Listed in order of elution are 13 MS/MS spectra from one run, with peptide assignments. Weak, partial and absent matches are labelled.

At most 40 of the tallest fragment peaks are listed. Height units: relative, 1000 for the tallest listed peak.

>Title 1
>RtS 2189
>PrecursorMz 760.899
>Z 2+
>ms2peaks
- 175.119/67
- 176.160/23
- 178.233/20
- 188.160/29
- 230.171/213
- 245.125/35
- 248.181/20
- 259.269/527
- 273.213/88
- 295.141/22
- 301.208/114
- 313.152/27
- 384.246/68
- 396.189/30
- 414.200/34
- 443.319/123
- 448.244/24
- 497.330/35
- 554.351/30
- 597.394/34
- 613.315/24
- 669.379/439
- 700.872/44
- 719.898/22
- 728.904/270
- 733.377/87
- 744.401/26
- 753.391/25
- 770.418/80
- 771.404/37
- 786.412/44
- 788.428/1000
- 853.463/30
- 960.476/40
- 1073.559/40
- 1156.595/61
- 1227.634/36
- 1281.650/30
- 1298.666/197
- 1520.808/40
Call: [+229.1629]-AM[+15.9949]IGDPSQTISR (more likely than not, 80%); something unlisted (less likely, 20%)
Measured neutral mass: 1519.783 Da
Peak identities:
  175.119 y1+
  230.171 intact tag
  245.125 y2-NH3+
  273.213 a1+
  295.141 int PSQ-H2O
  301.208 b1+
  313.152 int PSQ
  384.246 b2-CH4SO+
  414.200 int PSQT
  448.244 b2+
  497.330 b3-CH4SO+
  554.351 b4-CH4SO+
  669.379 b5-CH4SO+
  728.904 prec-CH4SO++
  733.377 b5+
  770.418 y7-H2O+
  771.404 y7-NH3+
  788.428 y7+
  853.463 b7-CH4SO+
  960.476 y9+
  1073.559 y10+
  1156.595 y11-CH4SO+

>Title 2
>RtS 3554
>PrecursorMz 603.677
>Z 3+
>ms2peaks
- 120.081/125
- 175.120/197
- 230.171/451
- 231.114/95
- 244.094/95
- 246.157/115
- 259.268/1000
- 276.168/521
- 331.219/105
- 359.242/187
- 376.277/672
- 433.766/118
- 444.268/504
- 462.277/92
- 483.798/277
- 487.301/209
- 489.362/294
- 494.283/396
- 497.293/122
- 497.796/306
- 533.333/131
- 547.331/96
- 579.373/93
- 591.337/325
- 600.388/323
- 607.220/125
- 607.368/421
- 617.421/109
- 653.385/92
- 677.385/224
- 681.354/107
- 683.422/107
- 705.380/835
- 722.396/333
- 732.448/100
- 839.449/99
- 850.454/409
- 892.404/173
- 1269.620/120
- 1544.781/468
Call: [+229.1629]-TYIN[+0.9840]QLNDQIK[+229.1629] (almost certain, 99%)
Backbone bonds with an ion: 9 of 10
Source protein: 2,3-bisphosphoglycerate-independent phosphoglycerate mutase (gpmI, P39773)
Measured neutral mass: 1808.009 Da
Peak identities:
  230.171 intact tag
  244.094 int N[+0.9840]Q
  331.219 b1+
  376.277 y1+
  489.362 y2+
  494.283 b2+
  579.373 a3+
  607.368 b3+
  617.421 y3+
  722.396 b4+
  732.448 y4+
  850.454 b5+

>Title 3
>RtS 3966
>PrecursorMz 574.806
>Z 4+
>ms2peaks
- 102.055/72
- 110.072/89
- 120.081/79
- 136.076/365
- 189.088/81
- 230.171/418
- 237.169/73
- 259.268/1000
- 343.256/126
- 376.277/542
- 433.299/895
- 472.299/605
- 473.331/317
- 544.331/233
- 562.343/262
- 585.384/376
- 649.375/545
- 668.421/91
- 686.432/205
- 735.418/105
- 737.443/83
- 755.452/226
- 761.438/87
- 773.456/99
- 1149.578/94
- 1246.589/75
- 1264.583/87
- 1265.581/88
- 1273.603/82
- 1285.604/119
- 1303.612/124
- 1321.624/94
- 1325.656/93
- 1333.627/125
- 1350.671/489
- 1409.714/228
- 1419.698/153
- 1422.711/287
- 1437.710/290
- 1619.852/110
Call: [+229.1629]-LEITSTPNQDSPLSEGK[+229.1629] with a sodium ion in place of a proton (+21.982 Da) (unlocalised) (highly likely, 90%)
Source protein: Superoxide dismutase [Mn] (sodA, P54375)
Measured neutral mass: 2295.195 Da
Peak identities:
  102.055 E immonium
  189.088 int TS
  230.171 intact tag
  343.256 b1+
  376.277 y1+
  433.299 y2+
  472.299 b2+
  544.331 y3-H2O+
  562.343 y3+
  585.384 b3+
  649.375 y4+
  668.421 b4-H2O+
  686.432 b4+
  755.452 b5-H2O+
  1325.656 y10+
  1350.671 b10+
  1409.714 a11+
  1419.698 b11-H2O+
  1422.711 y11+
  1437.710 b11+

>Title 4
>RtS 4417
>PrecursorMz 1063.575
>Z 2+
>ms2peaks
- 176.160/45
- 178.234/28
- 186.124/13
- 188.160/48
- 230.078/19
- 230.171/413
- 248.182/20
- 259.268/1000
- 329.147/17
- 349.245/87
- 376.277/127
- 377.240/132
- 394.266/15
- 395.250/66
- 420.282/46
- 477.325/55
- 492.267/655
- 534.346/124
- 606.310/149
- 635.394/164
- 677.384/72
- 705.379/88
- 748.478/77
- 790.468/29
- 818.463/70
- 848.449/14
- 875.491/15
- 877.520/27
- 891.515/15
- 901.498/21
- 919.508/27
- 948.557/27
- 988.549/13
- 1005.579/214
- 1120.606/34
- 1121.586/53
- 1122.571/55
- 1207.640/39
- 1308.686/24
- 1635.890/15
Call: [+229.1629]-FN[+0.9840]NVLTSN[+0.9840]GAEITGTK[+229.1629] (almost certain, 98%)
Backbone bonds with an ion: 15 of 15
Source protein: Small ribosomal subunit protein bS6 (rpsF, P21468)
Measured neutral mass: 2125.135 Da
Peak identities:
  230.078 int N[+0.9840]N
  230.171 intact tag
  329.147 int N[+0.9840]NV
  349.245 a1+
  376.277 y1+
  377.240 b1+
  477.325 y2+
  492.267 b2+
  534.346 y3+
  606.310 b3+
  635.394 y4+
  677.384 a4+
  705.379 b4+
  748.478 y5+
  790.468 a5+
  818.463 b5+
  877.520 y6+
  891.515 a6+
  901.498 b6-H2O+
  919.508 b6+
  948.557 y7+
  1005.579 y8+
  1120.606 y9+
  1207.640 y10+
  1308.686 y11+

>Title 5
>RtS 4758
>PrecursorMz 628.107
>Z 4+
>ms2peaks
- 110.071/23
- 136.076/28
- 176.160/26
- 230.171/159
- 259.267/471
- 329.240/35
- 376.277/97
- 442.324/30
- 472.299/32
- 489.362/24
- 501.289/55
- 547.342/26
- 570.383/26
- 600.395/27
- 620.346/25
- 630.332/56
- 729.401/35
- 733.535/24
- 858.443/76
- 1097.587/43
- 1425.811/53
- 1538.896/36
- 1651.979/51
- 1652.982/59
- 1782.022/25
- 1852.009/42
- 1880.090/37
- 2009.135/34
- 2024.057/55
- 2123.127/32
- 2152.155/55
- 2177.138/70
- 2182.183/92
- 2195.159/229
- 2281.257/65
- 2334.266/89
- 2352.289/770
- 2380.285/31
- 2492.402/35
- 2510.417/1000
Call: [+229.1629]-VGDEVEIIGLQEENK[+229.1629]K[+229.1629] plus a sodium ion in place of a proton (+21.982 Da), site not determined (about even, 40%); something unlisted (about even, 60%)
Measured neutral mass: 2508.399 Da
Peak identities:
  230.171 intact tag
  329.240 b1+
  376.277 y1+
  501.289 b3+
  630.332 b4+
  729.401 b5+
  733.535 y2+
  858.443 b6+
  1425.811 y8+
  1538.896 y9+
  1651.979 y10+
  1652.982 y10+ isotope
  1880.090 y12+
  2009.135 y13+

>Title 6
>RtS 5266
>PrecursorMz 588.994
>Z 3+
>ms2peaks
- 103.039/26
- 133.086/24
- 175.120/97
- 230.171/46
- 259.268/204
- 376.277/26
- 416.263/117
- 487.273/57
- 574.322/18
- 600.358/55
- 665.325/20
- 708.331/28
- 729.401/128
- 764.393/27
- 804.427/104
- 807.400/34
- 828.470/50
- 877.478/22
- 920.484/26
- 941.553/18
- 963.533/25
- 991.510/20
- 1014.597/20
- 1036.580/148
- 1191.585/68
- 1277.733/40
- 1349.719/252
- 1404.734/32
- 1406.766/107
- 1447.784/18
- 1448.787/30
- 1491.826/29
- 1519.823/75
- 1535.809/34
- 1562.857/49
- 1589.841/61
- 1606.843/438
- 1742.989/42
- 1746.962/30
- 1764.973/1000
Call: no confident match
Measured neutral mass: 1763.960 Da

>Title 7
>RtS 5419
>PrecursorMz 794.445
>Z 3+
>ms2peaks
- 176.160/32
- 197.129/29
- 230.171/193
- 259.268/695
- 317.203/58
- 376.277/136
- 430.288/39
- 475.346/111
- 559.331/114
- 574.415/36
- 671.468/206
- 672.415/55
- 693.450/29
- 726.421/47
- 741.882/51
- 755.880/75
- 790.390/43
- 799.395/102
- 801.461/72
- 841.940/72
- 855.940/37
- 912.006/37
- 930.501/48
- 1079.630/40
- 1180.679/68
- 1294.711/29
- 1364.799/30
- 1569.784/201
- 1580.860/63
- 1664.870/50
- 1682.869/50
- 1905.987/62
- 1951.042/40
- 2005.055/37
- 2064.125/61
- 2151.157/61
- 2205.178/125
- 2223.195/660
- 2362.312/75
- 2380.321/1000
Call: [+229.1629]-SLEIEESALTGESIPVVK[+229.1629] + a sodium ion in place of a proton (+21.982 Da) (site open) (highly likely, 90%)
Source protein: Calcium-transporting ATPase (yloB, O34431)
Measured neutral mass: 2380.313 Da
Peak identities:
  230.171 intact tag
  317.203 b1+
  376.277 y1+
  430.288 b2+
  475.346 y2+
  559.331 b3+
  574.415 y3+
  671.468 y4+
  672.415 b4+
  726.421 y12++
  801.461 b5+
  912.006 y15++
  930.501 b6+
  1079.630 y8+
  1180.679 y9+
  1364.799 y11+

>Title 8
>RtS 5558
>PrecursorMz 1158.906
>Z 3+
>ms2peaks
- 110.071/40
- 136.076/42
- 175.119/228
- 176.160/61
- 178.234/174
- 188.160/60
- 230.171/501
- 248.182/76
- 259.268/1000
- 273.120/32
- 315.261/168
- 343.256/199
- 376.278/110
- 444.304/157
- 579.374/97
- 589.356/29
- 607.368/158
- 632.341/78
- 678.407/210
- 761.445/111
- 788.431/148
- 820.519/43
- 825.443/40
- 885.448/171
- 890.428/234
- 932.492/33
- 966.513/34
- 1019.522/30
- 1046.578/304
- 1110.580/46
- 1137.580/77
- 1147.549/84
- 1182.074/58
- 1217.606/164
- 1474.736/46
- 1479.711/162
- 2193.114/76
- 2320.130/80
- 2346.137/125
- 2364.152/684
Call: [+229.1629]-ITYAM[+15.9949]IGDPSQTISRN[+0.9840]FDVLDEETGLADR via the M+1 peak (more likely than not, 65%); [+229.1629]-ITYAM[+15.9949]IGDPSQTISRNFDVLDEETGLADR via the M+2 peak (less likely, 20%); something unlisted (less likely, 15%)
The 1 Da shift has two readings: isotope or deamidation.
Source protein: Alkyl hydroperoxide reductase C (ahpC, P80239)
Measured neutral mass: 3473.696 Da (M+1 peak)
Peak identities under the best match:
  136.076 Y immonium
  175.119 y1+
  230.171 intact tag
  273.120 y2-NH3+
  315.261 a1+
  343.256 b1+
  444.304 b2+
  579.374 a3+
  589.356 b3-H2O+
  607.368 b3+
  632.341 y6+
  678.407 b4+
  761.445 b5-CH4SO+
  825.443 b5+
  890.428 y8+
  1046.578 b8-CH4SO+
  1110.580 b8+
  1217.606 y11+
  1479.711 y13+
  2193.114 b18-CH4SO+
  2346.137 y21-H2O+
  2364.152 y21+

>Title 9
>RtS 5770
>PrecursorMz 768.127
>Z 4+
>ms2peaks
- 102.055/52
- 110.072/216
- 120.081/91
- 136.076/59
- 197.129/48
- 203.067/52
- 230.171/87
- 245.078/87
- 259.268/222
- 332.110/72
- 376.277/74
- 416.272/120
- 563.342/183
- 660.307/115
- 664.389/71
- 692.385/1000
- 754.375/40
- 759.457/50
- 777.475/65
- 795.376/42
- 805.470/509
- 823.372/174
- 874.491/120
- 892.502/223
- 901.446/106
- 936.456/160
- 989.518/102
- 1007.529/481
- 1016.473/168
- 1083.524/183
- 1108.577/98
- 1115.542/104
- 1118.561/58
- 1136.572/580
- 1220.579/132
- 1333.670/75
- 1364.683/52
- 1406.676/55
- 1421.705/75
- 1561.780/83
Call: [+229.1629]-DGEEYIFHLIDTPGHVDFTYEVSR via the M+1 peak (almost certain, 99%)
Backbone bonds with an ion: 12 of 23
Source protein: Elongation factor 4 (lepA, P37949)
Measured neutral mass: 3068.479 Da (M+1 peak)
Peak identities:
  102.055 E immonium
  110.072 H immonium
  120.081 F immonium
  136.076 Y immonium
  230.171 intact tag
  660.307 b4+
  754.375 y6+
  795.376 a5+
  823.372 b5+
  901.446 y7+
  936.456 b6+
  1016.473 y8+
  1083.524 b7+
  1115.542 y9+
  1220.579 b8+
  1333.670 b9+
  1406.676 y12+
  1561.780 b11+

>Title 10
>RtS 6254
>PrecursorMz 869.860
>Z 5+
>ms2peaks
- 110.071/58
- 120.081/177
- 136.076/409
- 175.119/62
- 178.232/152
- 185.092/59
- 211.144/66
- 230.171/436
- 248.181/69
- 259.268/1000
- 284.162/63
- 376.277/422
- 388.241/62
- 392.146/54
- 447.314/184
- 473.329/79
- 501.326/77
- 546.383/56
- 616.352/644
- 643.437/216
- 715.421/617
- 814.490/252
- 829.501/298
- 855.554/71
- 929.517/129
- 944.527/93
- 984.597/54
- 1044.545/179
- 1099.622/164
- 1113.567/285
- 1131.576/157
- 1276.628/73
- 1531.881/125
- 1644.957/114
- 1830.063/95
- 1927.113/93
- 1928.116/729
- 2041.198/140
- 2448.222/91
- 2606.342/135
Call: [+229.1629]-SALDVVDDSYANGIYDEFVIPSVITK[+229.1629]EN[+0.9840]GEPVAK[+229.1629] via the M+2 peak (highly likely, 90%)
Backbone bonds with an ion: 18 of 33
Source protein: 2,3-bisphosphoglycerate-independent phosphoglycerate mutase (gpmI, P39773)
Measured neutral mass: 4344.264 Da (M+2 peak)
Peak identities:
  120.081 F immonium
  136.076 Y immonium
  185.092 int PS
  211.144 int IP
  230.171 intact tag
  284.162 int PSV
  376.277 y1+
  388.241 b2+
  392.146 int DEF
  447.314 y2+
  473.329 a3+
  501.326 b3+
  546.383 y3+
  616.352 b4+
  643.437 y4+
  715.421 b5+
  814.490 b6+
  829.501 y6+
  855.554 int PSVITK[+229.1629]
  929.517 b7+
  944.527 y7+
  1044.545 b8+
  1113.567 b9-H2O+
  1131.576 b9+
  1276.628 b10-H2O+
  1531.881 y10+
  1644.957 y11+
  1928.116 y14+
  2041.198 y15+

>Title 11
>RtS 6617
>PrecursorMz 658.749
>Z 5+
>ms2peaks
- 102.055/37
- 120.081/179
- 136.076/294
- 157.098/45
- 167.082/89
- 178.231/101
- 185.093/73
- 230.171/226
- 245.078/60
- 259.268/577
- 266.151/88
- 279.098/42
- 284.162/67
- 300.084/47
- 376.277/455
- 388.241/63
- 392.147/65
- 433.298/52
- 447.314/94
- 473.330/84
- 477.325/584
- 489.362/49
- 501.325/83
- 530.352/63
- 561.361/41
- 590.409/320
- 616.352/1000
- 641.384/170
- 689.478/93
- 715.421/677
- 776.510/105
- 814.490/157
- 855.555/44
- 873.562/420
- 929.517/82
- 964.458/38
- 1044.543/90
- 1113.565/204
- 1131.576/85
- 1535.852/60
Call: [+229.1629]-SALDVVDDSYAN[+0.9840]GIYDEFVIPSVITK[+229.1629] (more likely than not, 80%); [+229.1629]-SALDVVDDSYANGIYDEFVIPSVITK[+229.1629] via the M+1 peak (less likely, 10%)
The 1 Da shift has two readings: isotope or deamidation.
Source protein: 2,3-bisphosphoglycerate-independent phosphoglycerate mutase (gpmI, P39773)
Measured neutral mass: 3288.709 Da
Peak identities under the best match:
  102.055 E immonium
  120.081 F immonium
  136.076 Y immonium
  157.098 int PS-CO
  167.082 int PS-H2O
  185.093 int PS
  230.171 intact tag
  245.078 int DE
  266.151 int PSV-H2O
  279.098 int YD
  284.162 int PSV
  376.277 y1+
  388.241 b2+
  392.147 int DEF
  473.330 a3+
  477.325 y2+
  501.325 b3+
  590.409 y3+
  616.352 b4+
  689.478 y4+
  715.421 b5+
  776.510 y5+
  814.490 b6+
  855.555 y6-H2O+
  873.562 y6+
  929.517 b7+
  1044.543 b8+
  1113.565 b9-H2O+
  1131.576 b9+

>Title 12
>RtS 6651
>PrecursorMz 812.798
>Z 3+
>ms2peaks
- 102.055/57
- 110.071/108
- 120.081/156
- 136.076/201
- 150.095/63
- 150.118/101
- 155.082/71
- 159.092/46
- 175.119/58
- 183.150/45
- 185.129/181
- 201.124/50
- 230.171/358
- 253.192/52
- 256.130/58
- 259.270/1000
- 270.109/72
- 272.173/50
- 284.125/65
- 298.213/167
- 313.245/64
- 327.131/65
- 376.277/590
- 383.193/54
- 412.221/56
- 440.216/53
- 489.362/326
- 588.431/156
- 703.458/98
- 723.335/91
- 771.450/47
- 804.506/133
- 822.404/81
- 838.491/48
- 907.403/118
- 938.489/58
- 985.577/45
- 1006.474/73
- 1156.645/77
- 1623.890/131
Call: IALLPGDGIGPEVLESATDVLK[+229.1629] (highly likely, 90%)
Backbone bonds with an ion: 7 of 21
Source protein: 3-isopropylmalate dehydrogenase (leuB, P05645)
Measured neutral mass: 2435.372 Da
Peak identities:
  102.055 E immonium
  185.129 b2+
  230.171 intact tag
  270.109 int PGD
  284.125 int GPE
  298.213 b3+
  327.131 int PGDG
  376.277 y1+
  383.193 int LPGD
  440.216 int PGDGI
  489.362 y2+
  588.431 y3+
  703.458 y4+
  804.506 y5+

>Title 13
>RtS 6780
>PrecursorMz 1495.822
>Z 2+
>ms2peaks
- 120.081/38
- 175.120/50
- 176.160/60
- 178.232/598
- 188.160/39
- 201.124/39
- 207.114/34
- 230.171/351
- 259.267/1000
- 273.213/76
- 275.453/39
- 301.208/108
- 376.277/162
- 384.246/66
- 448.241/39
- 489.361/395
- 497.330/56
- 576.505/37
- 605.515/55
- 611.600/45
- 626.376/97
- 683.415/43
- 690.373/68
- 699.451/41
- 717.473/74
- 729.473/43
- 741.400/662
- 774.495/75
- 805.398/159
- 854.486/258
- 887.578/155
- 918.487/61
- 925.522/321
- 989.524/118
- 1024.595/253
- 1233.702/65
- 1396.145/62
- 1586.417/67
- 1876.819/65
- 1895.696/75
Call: [+229.1629]-AM[+15.9949]LEDIAVLTGGEVITEDLGLDLK[+229.1629] via the M+1 peak (highly likely, 90%)
Backbone bonds with an ion: 11 of 23
Source protein: Chaperonin GroEL (groEL, P28598)
Measured neutral mass: 2989.629 Da (M+1 peak)
Peak identities:
  230.171 intact tag
  273.213 a1+
  301.208 b1+
  376.277 y1+
  384.246 b2-CH4SO+
  448.241 b2+
  489.361 y2+
  497.330 b3-CH4SO+
  626.376 b4-CH4SO+
  690.373 b4+
  717.473 y4+
  741.400 b5-CH4SO+
  774.495 y5+
  805.398 b5+
  854.486 b6-CH4SO+
  887.578 y6+
  918.487 b6+
  925.522 b7-CH4SO+
  989.524 b7+
  1024.595 b8-CH4SO+

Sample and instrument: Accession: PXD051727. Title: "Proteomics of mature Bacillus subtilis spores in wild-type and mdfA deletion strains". The sample originates from Bacillus subtilis PY79. Sample conditions: strain: PY79; material: mature spores; extract: high pH reversed-phase peptide fraction; fraction: 3. Digest: trypsin. Source instrument: Orbitrap Fusion.